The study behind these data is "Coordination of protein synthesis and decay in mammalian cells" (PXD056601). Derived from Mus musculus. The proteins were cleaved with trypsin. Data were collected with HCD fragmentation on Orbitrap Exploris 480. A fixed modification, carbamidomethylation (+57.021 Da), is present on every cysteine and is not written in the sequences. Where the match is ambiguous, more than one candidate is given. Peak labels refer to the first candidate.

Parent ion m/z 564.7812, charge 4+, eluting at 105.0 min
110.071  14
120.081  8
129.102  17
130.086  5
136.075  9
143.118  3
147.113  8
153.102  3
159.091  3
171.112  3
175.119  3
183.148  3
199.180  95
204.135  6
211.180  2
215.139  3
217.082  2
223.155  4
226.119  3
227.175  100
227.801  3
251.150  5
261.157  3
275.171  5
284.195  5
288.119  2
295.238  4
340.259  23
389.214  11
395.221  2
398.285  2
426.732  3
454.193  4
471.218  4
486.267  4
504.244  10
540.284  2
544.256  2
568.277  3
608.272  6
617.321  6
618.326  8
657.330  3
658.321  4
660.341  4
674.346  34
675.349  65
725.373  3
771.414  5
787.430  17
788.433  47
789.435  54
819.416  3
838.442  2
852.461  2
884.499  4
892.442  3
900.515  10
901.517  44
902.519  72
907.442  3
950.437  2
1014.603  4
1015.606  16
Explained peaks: 147.11 is y1 +K; 819.42 is y7; 544.26 is y9++ +HM; 907.44 is y15++; 540.28 is b5; 129.10 is y1-H2O; 130.09 is y1-NH3; 183.15 is a2; 110.07 is immonium H; 159.09 is immonium W
Peptide matches:
1. LPMTPSKDWLHMDTVELDK (confidence 0.90)
Mods: none
Elemental formula: C100H158N24O31S2
Theoretical neutral mass: 2255.0966 Da
Intensity explained: 7%
Bonds covered: 5 of 18
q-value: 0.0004
Protein: RNA polymerase II-associated protein 1 (Rpap1, Q80TE0)
Residues: 334-352
Protein's organism: Mus musculus
Order not shown by the fragments: L1-T4, S6-L10, H11-M12, D13-D18
Looks chimeric with: ILLLGLDNAGK [z=2] - 204.14 is y2; 227.18 is b2; 275.17 is y3; 340.26 is b3; 389.21 is y4; 504.24 is y5; 617.32 is y6; 674.35 is y7; 787.43 is y8; 900.52 is y9